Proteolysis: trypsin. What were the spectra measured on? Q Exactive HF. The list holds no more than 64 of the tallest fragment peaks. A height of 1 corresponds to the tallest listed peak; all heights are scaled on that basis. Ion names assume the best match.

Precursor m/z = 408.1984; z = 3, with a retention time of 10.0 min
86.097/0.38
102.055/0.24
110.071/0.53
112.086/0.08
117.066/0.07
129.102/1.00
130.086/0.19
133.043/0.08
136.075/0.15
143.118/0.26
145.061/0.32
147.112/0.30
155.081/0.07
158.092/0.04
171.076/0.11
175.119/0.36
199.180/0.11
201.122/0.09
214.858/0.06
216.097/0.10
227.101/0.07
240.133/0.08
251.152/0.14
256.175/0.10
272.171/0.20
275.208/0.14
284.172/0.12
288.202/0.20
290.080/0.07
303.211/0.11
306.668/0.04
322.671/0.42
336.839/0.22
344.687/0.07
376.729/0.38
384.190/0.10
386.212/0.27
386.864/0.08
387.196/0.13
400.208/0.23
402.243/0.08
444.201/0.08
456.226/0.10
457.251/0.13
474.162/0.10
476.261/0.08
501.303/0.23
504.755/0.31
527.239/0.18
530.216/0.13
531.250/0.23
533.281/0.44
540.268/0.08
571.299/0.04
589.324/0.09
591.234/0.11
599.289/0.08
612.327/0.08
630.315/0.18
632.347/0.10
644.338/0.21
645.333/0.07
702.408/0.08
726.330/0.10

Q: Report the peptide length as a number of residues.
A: Residue count: 10.

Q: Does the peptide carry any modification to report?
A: Yes. Mods: oxidation on M7 and carbamidomethylation on C8.

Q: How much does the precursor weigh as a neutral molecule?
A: Computed: 1221.573 Da. Method: (m/z − 1.00728) × 3.

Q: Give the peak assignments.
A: 147.112 y1 +K, 284.172 y2 +H, 444.201 y3 +C[Carbamidomethyl], 591.234 y4 +M[Oxidation], 256.175 b2 +RV, 476.261 b4 +YG, 533.281 b5 +G, 632.347 b6 +V, 129.102 y1-H2O, 130.086 y1-NH3, 527.239 y4-CH4SO, 201.122 b3-H2O++, 386.864 precursor-CH4SO+++, 110.071 immonium H, 112.086 immonium R-NH3, 133.043 immonium C(cam), 136.075 immonium Y

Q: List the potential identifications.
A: RVYGGVM[Oxidation]C[Carbamidomethyl]HK
Assignment confidence: secure, 99%
Other candidates: none close

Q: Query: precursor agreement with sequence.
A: Calc. m/z 408.1988, error -1.1 ppm.

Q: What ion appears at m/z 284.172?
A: The ion at m/z 284.172 is y2, corresponding to the last 2 residues (HK), charge 1+.

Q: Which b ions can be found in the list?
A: b2, b4, b5 and b6.

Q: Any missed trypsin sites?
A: Yes, 1; the enzyme did not cut after R1.